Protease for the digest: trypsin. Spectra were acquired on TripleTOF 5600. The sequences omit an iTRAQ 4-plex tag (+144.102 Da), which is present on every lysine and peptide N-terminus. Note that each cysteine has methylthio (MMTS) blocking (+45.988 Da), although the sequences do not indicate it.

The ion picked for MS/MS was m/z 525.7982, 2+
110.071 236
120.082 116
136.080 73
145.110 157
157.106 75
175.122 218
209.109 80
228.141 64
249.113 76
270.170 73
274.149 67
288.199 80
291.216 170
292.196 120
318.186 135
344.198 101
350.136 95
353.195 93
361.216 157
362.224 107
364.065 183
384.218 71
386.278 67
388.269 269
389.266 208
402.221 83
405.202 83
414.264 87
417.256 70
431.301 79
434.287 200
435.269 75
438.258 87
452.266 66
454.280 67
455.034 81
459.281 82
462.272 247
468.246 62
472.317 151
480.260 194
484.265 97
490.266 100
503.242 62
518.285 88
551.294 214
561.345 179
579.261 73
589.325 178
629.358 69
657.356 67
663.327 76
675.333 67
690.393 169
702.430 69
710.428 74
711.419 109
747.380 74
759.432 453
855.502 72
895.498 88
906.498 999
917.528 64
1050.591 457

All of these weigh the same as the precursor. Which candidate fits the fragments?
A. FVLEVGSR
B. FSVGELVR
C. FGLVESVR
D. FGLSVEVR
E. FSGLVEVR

Final answer: C, FGLVESVR.

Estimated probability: 99%
Peak assignments: Imm-F at 120.082; intact tag at 145.110; y1-H2O at 157.106; y1 at 175.122; y3-NH3 at 344.198; y3 at 361.216; a3 at 434.287; b3 at 462.272; y4 at 490.266; b4 at 561.345; y5 at 589.325; b5 at 690.393; y7 at 759.432